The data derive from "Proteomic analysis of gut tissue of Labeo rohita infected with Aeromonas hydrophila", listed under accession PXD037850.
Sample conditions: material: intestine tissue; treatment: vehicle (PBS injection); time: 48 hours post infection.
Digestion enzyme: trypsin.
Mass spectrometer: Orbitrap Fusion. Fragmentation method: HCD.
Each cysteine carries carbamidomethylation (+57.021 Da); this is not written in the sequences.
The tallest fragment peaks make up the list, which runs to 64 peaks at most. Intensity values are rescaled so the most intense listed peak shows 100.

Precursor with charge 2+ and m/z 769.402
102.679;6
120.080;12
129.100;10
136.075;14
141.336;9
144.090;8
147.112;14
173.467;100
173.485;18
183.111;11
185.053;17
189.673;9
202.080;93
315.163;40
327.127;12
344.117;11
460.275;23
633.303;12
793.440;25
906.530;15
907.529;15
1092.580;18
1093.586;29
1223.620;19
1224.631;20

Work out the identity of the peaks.
y1 = 147.112, y4 = 460.275, y7 = 793.440, y8 = 906.530, y10 = 1092.580, y11 = 1223.620, b2 = 202.080, b3 = 315.163, y1-H2O = 129.100, b2-NH3 = 185.053, imm F = 120.080, y8 13C = 907.529, y11 13C = 1224.631

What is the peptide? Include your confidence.
SNLMDAISFVLAEK - 99%